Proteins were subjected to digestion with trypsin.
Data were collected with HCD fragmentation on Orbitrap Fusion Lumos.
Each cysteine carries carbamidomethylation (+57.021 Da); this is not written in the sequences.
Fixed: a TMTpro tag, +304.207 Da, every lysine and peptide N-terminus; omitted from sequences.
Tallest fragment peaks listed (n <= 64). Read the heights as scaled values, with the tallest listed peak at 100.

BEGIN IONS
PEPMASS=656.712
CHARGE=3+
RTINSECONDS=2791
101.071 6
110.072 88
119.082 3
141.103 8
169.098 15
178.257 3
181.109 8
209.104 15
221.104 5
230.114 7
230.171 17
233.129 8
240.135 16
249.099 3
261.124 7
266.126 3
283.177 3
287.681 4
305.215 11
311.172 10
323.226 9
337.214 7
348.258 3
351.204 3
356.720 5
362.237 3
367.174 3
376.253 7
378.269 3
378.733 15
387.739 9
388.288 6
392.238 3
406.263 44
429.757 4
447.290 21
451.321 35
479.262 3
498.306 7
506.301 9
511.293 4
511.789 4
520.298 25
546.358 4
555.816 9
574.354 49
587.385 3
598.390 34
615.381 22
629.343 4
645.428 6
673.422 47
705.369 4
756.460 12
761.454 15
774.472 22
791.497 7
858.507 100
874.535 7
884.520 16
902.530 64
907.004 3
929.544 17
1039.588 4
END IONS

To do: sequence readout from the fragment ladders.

A precursor at m/z 656.712 with charge 3+ means a neutral mass of 1967.114 Da.

y ions, from the C-terminus, starting at water plus a proton (19.018):
y1 451.321: +432.303 = K(+304.21)
y2 598.390: +147.069 = F
y3 761.454: +163.064 = Y
y4 858.507: +97.053 = P
y5 929.544: +71.037 = A
From the last y ion to the intact peptide (MH+): 1038.58 = a gap (residues unknown)

For the b series, read from the N-terminus and start from a proton (1.007):
b1 406.263: +405.256 = T with the terminal +304.21
b3 574.354: +168.091 = perhaps A + P (order unknown)
b4 673.422: +99.068 = V
b5 774.472: +101.050 = T
b6 902.530: +128.058 = Q
b7 1039.588: +137.058 = H

Partial sequence: T<gap 168.091>VTQHAPYFK.

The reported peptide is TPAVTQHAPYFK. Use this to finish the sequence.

The gap of 168.091 is PA, calculated 168.090.
Total: 1967.113 Da calculated, 1967.114 Da from the precursor.

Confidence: 99%
Fragment annotation: {"Q immonium": 101.07, "H immonium": 110.07, "int PA-CO": 141.10, "int PA": 169.10, "int HA-CO": 181.11, "int HA": 209.10, "int TQ": 230.11, "int PY-CO": 233.13, "int PY": 261.12, "int QH": 266.13, "whole tag": 305.22, "int TQH": 367.17, "a1": 378.27, "b1": 406.26, "y4++": 429.76, "y1": 451.32, "b7-H2O++": 511.29, "b7-NH3++": 511.79, "b7++": 520.30, "a3": 546.36, "b8++": 555.82, "b3": 574.35, "y2": 598.39, "a4": 645.43, "b4": 673.42, "b5-H2O": 756.46, "y3": 761.45, "b5": 774.47, "y4": 858.51, "a6": 874.54, "b6-H2O": 884.52, "b6": 902.53, "y5": 929.54, "b7": 1039.59}